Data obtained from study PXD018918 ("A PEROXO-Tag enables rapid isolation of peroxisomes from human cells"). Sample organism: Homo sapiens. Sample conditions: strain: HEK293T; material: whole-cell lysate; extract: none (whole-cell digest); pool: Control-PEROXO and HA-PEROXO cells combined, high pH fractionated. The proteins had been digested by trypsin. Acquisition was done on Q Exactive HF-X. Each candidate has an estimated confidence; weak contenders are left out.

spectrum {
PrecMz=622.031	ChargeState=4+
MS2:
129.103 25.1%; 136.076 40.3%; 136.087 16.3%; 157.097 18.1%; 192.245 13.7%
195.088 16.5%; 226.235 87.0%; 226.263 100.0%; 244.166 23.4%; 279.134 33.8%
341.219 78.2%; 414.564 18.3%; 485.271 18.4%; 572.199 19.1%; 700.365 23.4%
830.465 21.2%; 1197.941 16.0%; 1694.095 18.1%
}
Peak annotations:
m/z 244.166: y2 +PK
m/z 341.219: y3 +P
m/z 485.271: y5 +GS
m/z 700.365: y8 +GSA
m/z 157.097: b2 +VG
m/z 129.103: a2
m/z 136.076: imm(Y)
Putative peptide: VGEVC(mmts)HITC(mmts)KPEYAYGSAGSPPK (prob. 60%)
Precursor neutral mass: 2484.095 Da